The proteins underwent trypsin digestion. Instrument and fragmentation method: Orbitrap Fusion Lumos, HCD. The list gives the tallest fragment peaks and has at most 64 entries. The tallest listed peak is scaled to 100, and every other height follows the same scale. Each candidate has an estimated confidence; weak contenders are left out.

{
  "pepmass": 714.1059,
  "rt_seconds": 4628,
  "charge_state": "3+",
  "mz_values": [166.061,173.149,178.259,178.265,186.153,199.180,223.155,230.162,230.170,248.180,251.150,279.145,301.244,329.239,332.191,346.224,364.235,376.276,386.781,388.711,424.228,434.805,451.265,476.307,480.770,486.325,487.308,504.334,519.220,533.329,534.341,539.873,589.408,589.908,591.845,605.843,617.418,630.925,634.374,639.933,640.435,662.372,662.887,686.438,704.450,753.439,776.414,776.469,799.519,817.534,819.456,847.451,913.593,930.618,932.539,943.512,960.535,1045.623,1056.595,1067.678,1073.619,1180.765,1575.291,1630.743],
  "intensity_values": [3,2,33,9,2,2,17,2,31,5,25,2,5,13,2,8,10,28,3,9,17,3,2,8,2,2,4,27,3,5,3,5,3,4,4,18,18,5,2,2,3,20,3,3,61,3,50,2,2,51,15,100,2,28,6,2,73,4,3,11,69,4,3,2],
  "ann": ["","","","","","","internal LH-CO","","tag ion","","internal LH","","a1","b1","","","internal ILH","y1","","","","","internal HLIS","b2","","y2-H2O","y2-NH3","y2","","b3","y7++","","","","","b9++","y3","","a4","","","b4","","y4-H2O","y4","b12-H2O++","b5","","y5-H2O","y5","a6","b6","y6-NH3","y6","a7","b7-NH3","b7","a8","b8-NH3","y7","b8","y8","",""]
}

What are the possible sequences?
{"(+229.16)-VFGENAILHLISLQK(+229.16)": "good, 90%"}

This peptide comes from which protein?
von Willebrand factor A domain-containing protein 5A (I79_021281, G3IC91), residues 721 to 735 (other genes whose proteins hold it: 1).

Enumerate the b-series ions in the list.
b1, b2, b3, b4, b5, b6, b7, b8 and b9.

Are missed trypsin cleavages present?
No missed sites.